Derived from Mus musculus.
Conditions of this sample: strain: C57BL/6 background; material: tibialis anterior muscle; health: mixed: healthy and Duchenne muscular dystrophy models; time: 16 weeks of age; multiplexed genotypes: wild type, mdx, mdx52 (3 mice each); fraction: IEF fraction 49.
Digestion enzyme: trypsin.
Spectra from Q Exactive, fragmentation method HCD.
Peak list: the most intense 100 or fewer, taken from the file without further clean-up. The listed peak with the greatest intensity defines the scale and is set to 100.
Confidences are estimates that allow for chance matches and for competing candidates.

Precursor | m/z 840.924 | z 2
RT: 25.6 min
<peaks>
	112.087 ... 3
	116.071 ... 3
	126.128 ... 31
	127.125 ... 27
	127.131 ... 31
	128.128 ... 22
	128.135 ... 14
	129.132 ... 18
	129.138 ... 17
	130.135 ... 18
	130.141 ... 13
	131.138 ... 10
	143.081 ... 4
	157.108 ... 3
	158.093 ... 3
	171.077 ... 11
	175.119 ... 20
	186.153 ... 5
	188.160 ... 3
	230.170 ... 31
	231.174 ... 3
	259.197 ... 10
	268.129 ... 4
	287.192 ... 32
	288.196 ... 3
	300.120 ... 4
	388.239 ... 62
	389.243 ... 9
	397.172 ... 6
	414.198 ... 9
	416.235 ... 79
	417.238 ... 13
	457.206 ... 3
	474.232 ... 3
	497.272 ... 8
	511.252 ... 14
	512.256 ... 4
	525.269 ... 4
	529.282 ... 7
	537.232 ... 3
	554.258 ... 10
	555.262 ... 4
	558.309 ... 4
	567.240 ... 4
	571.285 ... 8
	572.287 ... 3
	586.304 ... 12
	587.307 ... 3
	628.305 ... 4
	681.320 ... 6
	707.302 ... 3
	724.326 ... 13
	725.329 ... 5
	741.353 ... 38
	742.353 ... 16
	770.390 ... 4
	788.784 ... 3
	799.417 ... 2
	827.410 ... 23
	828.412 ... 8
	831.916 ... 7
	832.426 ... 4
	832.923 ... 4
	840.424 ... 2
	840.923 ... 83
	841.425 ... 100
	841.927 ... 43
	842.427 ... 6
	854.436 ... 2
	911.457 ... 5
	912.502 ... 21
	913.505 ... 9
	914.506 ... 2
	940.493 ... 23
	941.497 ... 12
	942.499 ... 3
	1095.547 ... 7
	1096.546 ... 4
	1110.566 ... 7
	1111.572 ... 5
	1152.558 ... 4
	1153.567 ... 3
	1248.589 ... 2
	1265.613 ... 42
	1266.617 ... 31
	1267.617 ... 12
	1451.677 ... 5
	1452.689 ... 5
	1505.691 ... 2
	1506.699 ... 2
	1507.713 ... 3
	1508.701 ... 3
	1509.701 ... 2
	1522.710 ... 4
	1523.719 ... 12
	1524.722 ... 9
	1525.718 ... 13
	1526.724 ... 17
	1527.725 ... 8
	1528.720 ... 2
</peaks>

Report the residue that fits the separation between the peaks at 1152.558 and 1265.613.
Delta = 113.055; match: proline (P) with oxidation (residue mass 113.048).

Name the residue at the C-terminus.
Arginine (R).

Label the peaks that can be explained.
- 175.119: y1 +R
- 474.232: y4 +P(ox)GE
- 571.285: y5 +P
- 628.305: y6 +G
- 741.353: y7 +P(ox)
- 854.436: y8 +L
- 911.457: y9 +G
- 1095.547: y11 +PS
- 1152.558: y12 +G
- 1265.613: y13 +P(ox)
- 287.192: b1 +(tmt)-G
- 416.235: b2 +E
- 529.282: b3 +P(ox)
- 586.304: b4 +G
- 770.390: b6 +PS
- 827.410: b7 +G
- 940.493: b8 +L
- 1110.566: b10 +P(ox)G
- 157.108: y1-18
- 158.093: y1-17
- 457.206: y4-17
- 554.258: y5-17
- 724.326: y7-17
- 1248.589: y13-17
- 259.197: a1
- 388.239: a2
- 558.309: a4
- 799.417: a7
- 912.502: a8
- 831.916: precursor-18^2+
- 840.923: precursor^2+
- 143.081: internal P(ox)G-28
- 171.077: internal P(ox)G
- 268.129: internal P(ox)GP
- 300.120: internal EP(ox)G
- 397.172: internal EP(ox)GP
- 525.269: internal P(ox)GPSGL
- 567.240: internal P(ox)GPP(ox)GE
- 112.087: Imm-R-17
- 230.170: whole tag
- 126.128: tag reporter
- 127.125: tag reporter
- 127.131: tag reporter
- 128.128: tag reporter
- 128.135: tag reporter
- 129.132: tag reporter
- 129.138: tag reporter
- 130.135: tag reporter
- 130.141: tag reporter
- 131.138: tag reporter
- 231.174: whole tag iso1
- 288.196: b1 iso1
- 389.243: a2 iso1
- 417.238: b2 iso1
- 555.262: y5-17 iso1
- 572.287: y5 iso1
- 587.307: b4 iso1
- 725.329: y7-17 iso1
- 742.353: y7 iso1
- 828.412: b7 iso1
- 841.425: precursor^2+ iso1
- 841.927: precursor^2+ iso2
- 842.427: precursor^2+ iso3
- 913.505: a8 iso1
- 914.506: a8 iso2
- 941.497: b8 iso1
- 942.499: b8 iso2
- 1096.546: y11 iso1
- 1111.572: b10 iso1
- 1153.567: y12 iso1
- 1266.617: y13 iso1
- 1267.617: y13 iso2

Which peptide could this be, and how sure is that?
1) (tmt)-GEP(ox)GPSGLP(ox)GPP(ox)GER - probable